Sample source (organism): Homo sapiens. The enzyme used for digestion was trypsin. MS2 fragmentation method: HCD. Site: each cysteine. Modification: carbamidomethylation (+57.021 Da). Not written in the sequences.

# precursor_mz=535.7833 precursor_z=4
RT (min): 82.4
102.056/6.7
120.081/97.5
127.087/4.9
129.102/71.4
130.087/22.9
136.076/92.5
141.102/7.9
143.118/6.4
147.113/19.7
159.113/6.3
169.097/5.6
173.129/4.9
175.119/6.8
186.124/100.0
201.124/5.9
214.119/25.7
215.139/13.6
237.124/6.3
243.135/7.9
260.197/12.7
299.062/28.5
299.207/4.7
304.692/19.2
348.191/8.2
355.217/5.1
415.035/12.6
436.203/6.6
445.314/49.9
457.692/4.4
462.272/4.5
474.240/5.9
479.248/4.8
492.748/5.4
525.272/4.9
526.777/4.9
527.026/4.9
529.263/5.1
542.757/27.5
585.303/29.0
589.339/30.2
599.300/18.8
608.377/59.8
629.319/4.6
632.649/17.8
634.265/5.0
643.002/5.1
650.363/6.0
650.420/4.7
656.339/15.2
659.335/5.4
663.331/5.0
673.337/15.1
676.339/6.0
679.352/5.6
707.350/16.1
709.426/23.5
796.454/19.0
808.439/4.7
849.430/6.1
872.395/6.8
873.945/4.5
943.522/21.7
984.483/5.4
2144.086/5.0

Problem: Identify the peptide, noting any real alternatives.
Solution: NVTKDHIM(ox)EIFSTYGKIK - firm, 99%

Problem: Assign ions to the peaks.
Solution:
102.056	imm. E
120.081	imm. F
129.102	y1-H2O
130.087	y1-NH3
136.076	imm. Y
147.113	y1
173.129	int VT-CO
186.124	a2
201.124	int VT
214.119	b2
215.139	int EI-CO
243.135	int EI
260.197	y2
299.207	int GKI
304.692	y5++
348.191	int IFS
355.217	y6++
445.314	y4
462.272	int YGKI
542.757	b9++
599.300	b10++
608.377	y5
643.002	y16+++
707.350	b12-H2O++
709.426	y6
796.454	y7
808.439	b7
849.430	y14++
943.522	y8

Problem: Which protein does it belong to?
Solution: RNA-binding protein with serine-rich domain 1 (RNPS1, Q15287), residues 171 to 188.